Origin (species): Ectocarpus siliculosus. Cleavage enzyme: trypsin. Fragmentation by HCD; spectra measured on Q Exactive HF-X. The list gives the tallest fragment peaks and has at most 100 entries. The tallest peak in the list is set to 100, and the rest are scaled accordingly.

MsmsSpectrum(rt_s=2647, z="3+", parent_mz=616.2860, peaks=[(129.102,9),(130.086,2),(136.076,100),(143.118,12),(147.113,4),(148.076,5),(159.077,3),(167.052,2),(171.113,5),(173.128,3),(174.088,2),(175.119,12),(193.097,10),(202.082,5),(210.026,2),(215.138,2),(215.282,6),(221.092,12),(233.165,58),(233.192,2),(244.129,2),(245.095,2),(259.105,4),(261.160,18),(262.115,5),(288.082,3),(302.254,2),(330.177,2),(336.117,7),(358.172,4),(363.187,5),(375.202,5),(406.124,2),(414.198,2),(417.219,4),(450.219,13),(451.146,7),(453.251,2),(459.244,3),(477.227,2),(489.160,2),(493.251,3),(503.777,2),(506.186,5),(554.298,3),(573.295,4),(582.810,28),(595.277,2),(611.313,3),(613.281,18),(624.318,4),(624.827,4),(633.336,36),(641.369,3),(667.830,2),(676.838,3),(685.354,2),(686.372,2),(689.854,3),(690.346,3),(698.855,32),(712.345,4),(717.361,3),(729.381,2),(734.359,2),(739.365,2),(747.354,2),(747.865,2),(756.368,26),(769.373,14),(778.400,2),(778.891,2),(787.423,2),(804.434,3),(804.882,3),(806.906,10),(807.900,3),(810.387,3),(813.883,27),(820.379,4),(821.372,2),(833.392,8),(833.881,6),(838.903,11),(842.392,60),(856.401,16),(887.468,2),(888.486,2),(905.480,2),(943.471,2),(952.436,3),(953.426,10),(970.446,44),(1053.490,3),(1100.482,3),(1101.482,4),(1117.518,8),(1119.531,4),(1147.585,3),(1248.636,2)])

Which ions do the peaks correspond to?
{"imm(Y)": 136.076, "y15 2+": 842.392, "y11 2+": 633.336, "y12 2+": 698.855, "y10 2+": 582.810, "y14 2+": 813.883, "y13 2+": 756.368, "b2": 221.092, "y1": 175.119, "a2": 193.097, "y15-H2O 2+": 833.392, "b3": 336.117, "b4": 451.146, "y15-NH3 2+": 833.881, "y4-NH3": 573.295, "y11-NH3 2+": 624.827, "int(GDD)": 288.082, "y9 2+": 554.298, "y12-NH3 2+": 690.346, "y12-H2O 2+": 689.854, "y14-H2O 2+": 804.882, "y10-NH3": 1147.585, "int(TG)": 159.077, "y8 2+": 503.777, "y5-NH3": 686.372, "int(TL)": 215.138, "y7 2+": 453.251, "y11-NH3": 1248.636, "y6-NH3": 787.423}

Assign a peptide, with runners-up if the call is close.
{"YGDDMTGTTTTLC(+57.02)VRR": "99%"}
Probable second peptide in the scan: LFNSGVYSTDK, 2+, precursor 615.80. Ions: y1 147.113, b2 261.160, y3 363.187, b3 375.202, y4 450.219, y5 613.281, y7 769.373, y8 856.401, y9 970.446, y10 1117.518